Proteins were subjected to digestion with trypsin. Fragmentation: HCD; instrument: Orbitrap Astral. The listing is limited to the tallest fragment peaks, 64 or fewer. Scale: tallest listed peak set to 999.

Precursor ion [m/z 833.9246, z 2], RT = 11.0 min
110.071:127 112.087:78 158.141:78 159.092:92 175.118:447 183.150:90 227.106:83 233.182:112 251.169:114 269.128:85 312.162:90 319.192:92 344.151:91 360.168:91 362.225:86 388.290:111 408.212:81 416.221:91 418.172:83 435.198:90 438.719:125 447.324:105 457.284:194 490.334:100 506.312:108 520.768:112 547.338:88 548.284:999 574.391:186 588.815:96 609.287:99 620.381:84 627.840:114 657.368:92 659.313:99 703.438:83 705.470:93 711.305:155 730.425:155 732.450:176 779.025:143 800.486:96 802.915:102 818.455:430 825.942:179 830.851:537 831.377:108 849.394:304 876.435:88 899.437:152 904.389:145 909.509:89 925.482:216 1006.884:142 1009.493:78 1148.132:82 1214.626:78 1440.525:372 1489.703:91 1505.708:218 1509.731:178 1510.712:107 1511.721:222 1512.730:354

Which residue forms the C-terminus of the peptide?
Arginine, R.

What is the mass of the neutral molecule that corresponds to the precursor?
Evaluating 2 × (m/z − 1.00728) gives 1665.835 Da.

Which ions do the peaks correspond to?
175.118 (y1 +R), 435.198 (y3 +ME), 548.284 (y4 +L), 849.394 (y6 +WD), 574.391 (b3 +(tmtpro)-GIV), 703.438 (b4 +E), 818.455 (b5 +D), 418.172 (y3-NH3), 831.377 (y6-H2O), 1214.626 (b8-H2O), 447.324 (a2), 112.087 (Imm-R-NH3), 159.092 (Imm-W)

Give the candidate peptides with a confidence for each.
(tmtpro)-GIVEDWDLMER
Confidence in the match: confident
Could also be: none close

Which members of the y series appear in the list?
y1, y3, y4 and y6.

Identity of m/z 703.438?
Assignment for m/z 703.438: b4, i.e. the first 4 residues (GIVE), charge 1+.

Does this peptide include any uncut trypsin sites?
None.